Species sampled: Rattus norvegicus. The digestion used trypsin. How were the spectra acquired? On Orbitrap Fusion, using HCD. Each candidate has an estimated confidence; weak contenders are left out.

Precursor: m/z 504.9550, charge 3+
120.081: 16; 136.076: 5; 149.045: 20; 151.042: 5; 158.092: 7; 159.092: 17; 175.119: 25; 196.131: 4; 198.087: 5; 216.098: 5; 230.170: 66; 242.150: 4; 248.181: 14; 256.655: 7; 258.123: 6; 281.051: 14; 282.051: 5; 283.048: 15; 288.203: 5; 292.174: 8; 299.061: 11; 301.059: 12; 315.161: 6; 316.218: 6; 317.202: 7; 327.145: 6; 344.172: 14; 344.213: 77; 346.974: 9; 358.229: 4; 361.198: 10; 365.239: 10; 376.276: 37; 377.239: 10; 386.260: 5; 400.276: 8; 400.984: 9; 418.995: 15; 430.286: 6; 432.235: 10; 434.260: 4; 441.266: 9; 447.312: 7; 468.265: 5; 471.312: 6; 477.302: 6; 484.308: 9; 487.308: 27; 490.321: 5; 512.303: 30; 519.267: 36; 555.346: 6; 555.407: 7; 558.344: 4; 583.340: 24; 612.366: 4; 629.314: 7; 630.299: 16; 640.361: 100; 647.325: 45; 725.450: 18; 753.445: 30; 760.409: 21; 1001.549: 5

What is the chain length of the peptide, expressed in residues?
12 residues long.

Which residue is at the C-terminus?
Arginine, i.e. R.

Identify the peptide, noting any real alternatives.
{"[TMT6plex]-NPAAGLIQSAWR": 0.99}

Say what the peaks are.
b5 at 640.361, b1 at 344.213, intact tag at 230.170, y5 at 647.325, y4 at 519.267, b6 at 753.445, b3 at 512.303, y1 at 175.119, b4 at 583.340, y6 at 760.409, a6 at 725.450, imm(W) at 159.092, y5-NH3 at 630.299, y2-NH3 at 344.172, y3 at 432.235, y2 at 361.198, b2 at 441.266, a3 at 484.308, y5-H2O at 629.314, y1-NH3 at 158.092, a1 at 316.218, a4 at 555.346, y5-H2O(2+) at 315.161, int(AW) at 258.123, int(QS-H2O) at 198.087, int(QS) at 216.098, y9 at 1001.549, a5 at 612.366, int(IQ) at 242.150